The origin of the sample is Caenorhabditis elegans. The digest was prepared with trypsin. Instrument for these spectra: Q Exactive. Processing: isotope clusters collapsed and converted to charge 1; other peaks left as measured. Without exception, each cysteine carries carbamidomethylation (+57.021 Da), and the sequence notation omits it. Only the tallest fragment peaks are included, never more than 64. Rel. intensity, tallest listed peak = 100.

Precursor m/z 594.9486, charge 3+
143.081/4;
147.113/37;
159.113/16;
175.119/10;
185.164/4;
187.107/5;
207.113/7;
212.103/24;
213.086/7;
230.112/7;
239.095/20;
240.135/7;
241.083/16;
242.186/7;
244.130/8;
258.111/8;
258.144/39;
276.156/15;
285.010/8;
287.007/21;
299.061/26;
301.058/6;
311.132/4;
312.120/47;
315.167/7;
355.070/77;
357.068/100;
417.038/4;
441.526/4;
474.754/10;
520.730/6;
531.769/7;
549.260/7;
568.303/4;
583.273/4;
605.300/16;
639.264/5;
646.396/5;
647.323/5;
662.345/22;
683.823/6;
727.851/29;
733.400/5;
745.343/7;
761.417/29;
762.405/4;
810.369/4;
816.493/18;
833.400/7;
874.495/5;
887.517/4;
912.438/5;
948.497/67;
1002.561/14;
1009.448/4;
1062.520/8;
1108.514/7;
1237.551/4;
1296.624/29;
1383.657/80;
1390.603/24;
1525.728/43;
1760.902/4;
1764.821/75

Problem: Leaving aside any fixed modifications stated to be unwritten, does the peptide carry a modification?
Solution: No, there is none to report.

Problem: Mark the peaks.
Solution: 147.113 = y1 | 230.112 = a2 | 241.083 = b2-NH3 | 258.111 = b2 | 258.144 = y2-H2O | 276.156 = y2 | 311.132 = b3-H2O | 312.120 = b3-NH3 | 531.769 = y9++ | 605.300 = y10++ | 639.264 = b12-H2O++ | 683.823 = y12-NH3++ | 727.851 = y13++ | 745.343 = b14-H2O++ | 1062.520 = y9 | 1296.624 = y11 | 1383.657 = y12 | 1390.603 = b13-H2O | 1525.728 = y14

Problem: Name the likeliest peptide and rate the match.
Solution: QEAASSFGDDRMLVEK
Estimated confidence: 99%
Other candidates: none

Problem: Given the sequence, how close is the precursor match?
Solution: Error in ppm: -0.8 (calculated m/z 594.9491).

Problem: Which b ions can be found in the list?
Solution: b2.

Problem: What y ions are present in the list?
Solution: y1, y2, y9, y10, y11, y12, y13 and y14.